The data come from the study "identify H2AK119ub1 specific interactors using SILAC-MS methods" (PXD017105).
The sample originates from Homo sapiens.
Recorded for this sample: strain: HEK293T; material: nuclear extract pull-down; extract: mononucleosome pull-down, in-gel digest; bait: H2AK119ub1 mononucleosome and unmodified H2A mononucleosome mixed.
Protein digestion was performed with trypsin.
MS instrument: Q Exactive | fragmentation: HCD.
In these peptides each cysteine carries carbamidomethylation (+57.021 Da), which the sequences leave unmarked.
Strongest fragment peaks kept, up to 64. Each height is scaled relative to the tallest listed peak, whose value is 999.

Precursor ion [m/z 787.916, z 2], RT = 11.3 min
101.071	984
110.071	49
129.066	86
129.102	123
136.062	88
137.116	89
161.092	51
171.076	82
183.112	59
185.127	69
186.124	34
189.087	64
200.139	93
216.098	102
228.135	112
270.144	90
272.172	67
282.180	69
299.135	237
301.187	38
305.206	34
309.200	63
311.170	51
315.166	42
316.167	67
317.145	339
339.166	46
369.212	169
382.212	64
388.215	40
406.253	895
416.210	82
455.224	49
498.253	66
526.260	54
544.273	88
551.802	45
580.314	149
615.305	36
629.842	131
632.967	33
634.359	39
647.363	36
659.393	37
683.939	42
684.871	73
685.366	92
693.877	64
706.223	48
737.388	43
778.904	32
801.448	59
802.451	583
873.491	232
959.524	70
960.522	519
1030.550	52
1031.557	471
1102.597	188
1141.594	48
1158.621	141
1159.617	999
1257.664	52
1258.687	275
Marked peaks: 185.127: y1 +R(+10), 282.180: y2 +P, 369.212: y3 +S, 498.253: y4 +E, 634.359: y5 +K(+8), 802.451: y7 +PA, 873.491: y8 +A, 960.522: y9 +S, 1031.557: y10 +A, 1102.597: y11 +A, 551.802: y11^2, 1159.617: y12 +G, 580.314: y12^2, 1258.687: y13 +V, 629.842: y13^2, 693.877: y14^2 +Q, 737.388: y15^2 +S, 189.087: b2 +TS, 317.145: b3 +Q, 416.210: b4 +V, 544.273: b6 +GA, 615.305: b7 +A, 684.871: y14-H2O^2, 685.366: y14-NH3^2, 171.076: b2-H2O, 299.135: b3-H2O, 455.224: b5-H2O, 526.260: b6-H2O, 161.092: a2, 388.215: a4, 778.904: parent-H2O^2, 129.066: internal-GA, 200.139: internal-QV-CO, 216.098: internal-SQ, 228.135: internal-QV, 305.206: internal-PAK(+8), 315.166: internal-SQV, 101.071: imm(Q)
Proposed sequence: TSQVGAASAPAK(+8)ESPR(+10), probability 0.99
Theoretical neutral mass: 1573.8179 Da | Source protein: Treacle protein (TCOF1, Q13428) | Location: 368-383 | Neutral mass: 1573.817 Da